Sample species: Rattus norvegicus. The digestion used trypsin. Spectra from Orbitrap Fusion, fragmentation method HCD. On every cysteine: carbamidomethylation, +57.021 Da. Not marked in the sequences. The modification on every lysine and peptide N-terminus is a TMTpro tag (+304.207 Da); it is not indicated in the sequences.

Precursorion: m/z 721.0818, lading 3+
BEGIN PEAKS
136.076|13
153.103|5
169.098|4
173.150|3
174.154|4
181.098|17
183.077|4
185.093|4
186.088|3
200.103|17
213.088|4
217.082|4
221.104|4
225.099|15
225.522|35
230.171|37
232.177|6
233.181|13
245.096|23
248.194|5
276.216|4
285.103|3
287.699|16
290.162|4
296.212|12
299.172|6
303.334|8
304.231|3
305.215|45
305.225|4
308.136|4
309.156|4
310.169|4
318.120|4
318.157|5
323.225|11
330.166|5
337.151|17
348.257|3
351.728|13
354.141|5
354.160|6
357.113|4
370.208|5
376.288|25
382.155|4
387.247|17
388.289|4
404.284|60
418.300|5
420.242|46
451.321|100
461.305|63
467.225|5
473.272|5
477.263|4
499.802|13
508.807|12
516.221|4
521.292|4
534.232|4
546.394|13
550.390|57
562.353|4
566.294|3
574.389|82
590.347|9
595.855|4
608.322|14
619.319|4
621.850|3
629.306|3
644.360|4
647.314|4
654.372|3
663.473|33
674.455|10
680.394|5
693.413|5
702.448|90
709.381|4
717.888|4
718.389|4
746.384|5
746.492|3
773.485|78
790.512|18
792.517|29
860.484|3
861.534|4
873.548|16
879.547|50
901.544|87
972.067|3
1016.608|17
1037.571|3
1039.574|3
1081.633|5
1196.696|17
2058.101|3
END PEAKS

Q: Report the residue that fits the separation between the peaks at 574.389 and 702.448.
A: Gap: 128.059 | Match: glutamine (Q) | Residue mass: 128.059

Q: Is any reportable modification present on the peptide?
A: Yes. Modification entry: oxidation on M8.

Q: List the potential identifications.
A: VGLQAQPM(ox)HSELVK (secure, 99%)

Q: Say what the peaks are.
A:
200.103 int. QA
217.082 int. SE
225.099 int. HS
245.096 int. PM(ox)
285.103 int. M(ox)H
299.172 int. GLQ
305.215 whole tag
330.166 int. SEL
354.141 int. HSE
370.208 int. GLQA
376.288 a1
382.155 int. PM(ox)H
404.284 b1
451.321 y1
461.305 b2
467.225 int. HSEL
499.802 y6-H2O++
508.807 y6++
546.394 a3
550.390 y2
574.389 b3
621.850 y8-H2O++
663.473 y3
674.455 a4
702.448 b4
773.485 b5
792.517 y4
861.534 y5-H2O
873.548 a6
879.547 y5
901.544 b6
1016.608 y6
1081.633 b8-CH4SO
1196.696 y8-CH4SO

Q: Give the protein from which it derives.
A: Ankyrin 2 (Ank2, F1M5N3), residues 1157 to 1170; it is shared, with other genes numbering 1.